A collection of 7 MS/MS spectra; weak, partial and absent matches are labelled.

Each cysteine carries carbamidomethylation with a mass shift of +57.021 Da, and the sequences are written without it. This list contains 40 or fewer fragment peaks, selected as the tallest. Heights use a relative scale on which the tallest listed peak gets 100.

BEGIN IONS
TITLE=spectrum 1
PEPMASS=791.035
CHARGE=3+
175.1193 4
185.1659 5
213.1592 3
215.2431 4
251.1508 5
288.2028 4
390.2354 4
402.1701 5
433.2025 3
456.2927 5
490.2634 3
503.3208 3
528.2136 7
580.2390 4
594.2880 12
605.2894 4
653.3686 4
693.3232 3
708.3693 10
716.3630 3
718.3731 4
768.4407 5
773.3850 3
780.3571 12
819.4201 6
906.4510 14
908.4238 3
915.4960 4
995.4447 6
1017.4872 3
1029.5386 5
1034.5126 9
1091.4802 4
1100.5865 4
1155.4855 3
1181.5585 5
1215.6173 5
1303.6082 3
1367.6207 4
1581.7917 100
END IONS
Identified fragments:
175.12,y1 +R
433.20,y3 +EE
580.24,y4 +M[+15.9949]
693.32,y5 +L
780.36,y6 +S
908.42,y7 +Q
995.44,y8 +S
1155.49,y9 +C
456.29,b4
768.44,b7 +PSQ
915.50,b8 +F
1029.54,b10 +GG
1100.59,b11 +A
1215.62,b12 +D
716.36,y6-CH4SO
1091.48,y9-CH4SO
Proposed peptide: SVLRPSQFGGADCSQSLM[+15.9949]EER selected as M+1 (almost certain)

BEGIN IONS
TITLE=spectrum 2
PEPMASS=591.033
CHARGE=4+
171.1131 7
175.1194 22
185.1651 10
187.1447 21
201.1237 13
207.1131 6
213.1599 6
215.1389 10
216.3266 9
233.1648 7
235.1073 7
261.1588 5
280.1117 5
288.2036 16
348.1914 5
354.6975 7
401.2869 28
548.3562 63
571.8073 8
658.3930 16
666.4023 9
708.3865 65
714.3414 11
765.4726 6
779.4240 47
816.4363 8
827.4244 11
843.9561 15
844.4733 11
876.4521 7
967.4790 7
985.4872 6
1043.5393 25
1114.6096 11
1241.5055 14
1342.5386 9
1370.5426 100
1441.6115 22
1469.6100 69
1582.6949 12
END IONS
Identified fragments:
175.12,y1 +R
288.20,y2 +L
401.29,y3 +L
548.36,y4 +F
708.39,y5 +C
354.70,y5++
779.42,y6 +A
171.11,b2 +IG
1241.51,b11
1370.54,b12 +E
1469.61,b13 +V
1582.69,b14 +L
1441.61,a13
185.17,int. VL-CO
213.16,int. VL
233.16,int. FL-CO
261.16,int. FL
Proposed peptide: IGTHN[+0.9840]GTFHCDEVLACFLLR (highly likely)

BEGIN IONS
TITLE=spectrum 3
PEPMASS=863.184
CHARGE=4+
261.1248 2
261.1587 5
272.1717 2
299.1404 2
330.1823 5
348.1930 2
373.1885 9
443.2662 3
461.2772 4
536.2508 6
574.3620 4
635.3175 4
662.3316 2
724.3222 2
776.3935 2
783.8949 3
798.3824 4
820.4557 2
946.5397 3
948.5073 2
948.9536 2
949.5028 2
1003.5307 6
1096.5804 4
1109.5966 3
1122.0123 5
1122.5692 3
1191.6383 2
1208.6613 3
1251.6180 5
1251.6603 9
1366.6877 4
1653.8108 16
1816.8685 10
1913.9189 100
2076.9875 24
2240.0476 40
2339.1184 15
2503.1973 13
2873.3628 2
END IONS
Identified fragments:
272.17,y2 +PR
1251.66,y10
1366.69,y11 +D
783.89,y13++ +AE
1653.81,y14 +S
1816.87,y15 +Y
1913.92,y16 +P
2076.99,y17 +Y
2240.05,y18 +Y
2339.12,y19 +V
261.16,b2 +IF
348.19,b3 +S
461.28,b4 +L
574.36,b5 +L
946.54,b8 +PFQ
1109.60,b9 +Y
1208.66,b10 +V
948.95,y16-NH3++
330.18,b3-H2O
443.27,b4-H2O
1191.64,b10-NH3
261.12,int. YP
373.19,int. PFQ
536.25,int. PFQY
635.32,int. PFQYV
798.38,int. PFQYVY
Proposed peptide: IFSLLPFQYVYYPYSAEDEQPCLPVRPR selected as M+2 (almost certain)

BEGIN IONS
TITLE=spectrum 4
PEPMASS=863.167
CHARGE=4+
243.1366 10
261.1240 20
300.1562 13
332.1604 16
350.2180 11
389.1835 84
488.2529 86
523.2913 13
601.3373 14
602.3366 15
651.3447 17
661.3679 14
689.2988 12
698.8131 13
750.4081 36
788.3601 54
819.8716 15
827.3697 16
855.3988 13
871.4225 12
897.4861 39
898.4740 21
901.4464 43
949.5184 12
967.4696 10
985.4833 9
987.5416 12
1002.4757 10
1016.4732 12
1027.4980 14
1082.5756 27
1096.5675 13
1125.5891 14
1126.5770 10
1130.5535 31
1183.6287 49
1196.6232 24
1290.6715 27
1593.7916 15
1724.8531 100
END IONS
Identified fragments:
523.29,y4
651.34,y5 +Q
750.41,y6 +V
897.49,y7 +F
1125.59,y9 +DL
1196.62,y10 +A
898.47,y15++
689.30,b6
788.36,b7 +V
901.45,b8 +I
1002.48,b9 +T
1130.55,b10 +Q
827.37,b14++
985.48,b9-NH3
300.16,int. LAD
Proposed peptide: KAEMDNVITQMDNYTQQELADLFVQYNVK selected as M+1 (highly likely)

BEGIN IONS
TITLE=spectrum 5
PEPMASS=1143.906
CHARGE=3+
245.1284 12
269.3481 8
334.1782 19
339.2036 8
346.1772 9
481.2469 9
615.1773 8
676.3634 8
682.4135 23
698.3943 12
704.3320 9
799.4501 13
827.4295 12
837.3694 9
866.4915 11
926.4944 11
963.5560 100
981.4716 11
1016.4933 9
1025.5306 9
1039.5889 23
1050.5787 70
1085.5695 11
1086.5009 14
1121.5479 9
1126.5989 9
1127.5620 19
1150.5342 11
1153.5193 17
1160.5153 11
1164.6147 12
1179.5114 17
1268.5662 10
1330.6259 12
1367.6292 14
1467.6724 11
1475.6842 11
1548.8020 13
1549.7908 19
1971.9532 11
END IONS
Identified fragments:
682.41,y6
866.49,y8 +PS
963.56,y9 +P
1050.58,y10 +S
1475.68,b15
1548.80,y30-NH3++
1160.52,b12-H2O
Proposed peptide: AENEAGVGHPSEPTVIM[+15.9949]TIEDAISPPSPPLEVK selected as M+2 (about even)

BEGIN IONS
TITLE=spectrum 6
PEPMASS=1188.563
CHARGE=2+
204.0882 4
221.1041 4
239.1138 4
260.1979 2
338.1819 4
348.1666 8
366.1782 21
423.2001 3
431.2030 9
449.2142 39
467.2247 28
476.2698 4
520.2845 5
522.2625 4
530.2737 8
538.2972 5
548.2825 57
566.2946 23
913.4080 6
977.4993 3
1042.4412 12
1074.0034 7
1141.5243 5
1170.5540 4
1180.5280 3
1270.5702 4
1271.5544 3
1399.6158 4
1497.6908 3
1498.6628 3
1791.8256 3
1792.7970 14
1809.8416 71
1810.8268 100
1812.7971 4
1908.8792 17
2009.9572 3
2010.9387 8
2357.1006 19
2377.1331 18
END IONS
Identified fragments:
260.20,y2 +LK
476.27,y4 +SE
913.41,y7 +NYC
1042.44,y8 +E
1141.52,y9 +V
1270.57,y10 +E
1497.69,y12 +VQ
1809.84,y15 +PTN
1908.88,y16 +V
2009.96,y17 +T
1074.00,y18++ +H
366.18,b3 +EVH
467.22,b4 +T
566.29,b5 +V
977.50,b9
1791.83,y15-H2O
1792.80,y15-NH3
348.17,b3-H2O
449.21,b4-H2O
548.28,b5-H2O
338.18,a3
538.30,a5
221.10,int. HT-H2O
239.11,int. HT
Proposed peptide: EVHTVPTNVQEVENYCSELK selected as M+1 (almost certain)

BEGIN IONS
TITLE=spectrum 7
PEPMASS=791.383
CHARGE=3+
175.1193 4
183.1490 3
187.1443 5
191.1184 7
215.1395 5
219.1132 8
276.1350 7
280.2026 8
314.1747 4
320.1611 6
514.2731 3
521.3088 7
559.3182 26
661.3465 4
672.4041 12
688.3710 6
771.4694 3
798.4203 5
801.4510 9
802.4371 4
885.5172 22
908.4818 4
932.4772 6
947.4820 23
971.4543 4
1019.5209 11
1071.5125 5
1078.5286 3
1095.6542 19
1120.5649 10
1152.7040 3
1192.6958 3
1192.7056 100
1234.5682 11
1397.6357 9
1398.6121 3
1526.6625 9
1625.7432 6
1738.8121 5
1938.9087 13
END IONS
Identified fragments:
661.35,y6
798.42,y7 +H
1071.51,y10 +TGD
1234.57,y11 +Y
1397.64,y12 +Y
1526.66,y13 +E
1625.74,y14 +V
1738.81,y15 +L
1938.91,y17 +AE
219.11,b2 +FA
320.16,b3 +T
191.12,a2
Proposed peptide: FATLAELVEYYTGDHGTLQDK selected as M+1 (almost certain)

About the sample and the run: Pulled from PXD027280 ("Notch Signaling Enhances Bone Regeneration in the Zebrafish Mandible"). organism=Danio rerio. The proteins had been digested by trypsin. MS/MS acquired on Q Exactive HF. Processing: isotope clusters collapsed and converted to charge 1; other peaks left as measured.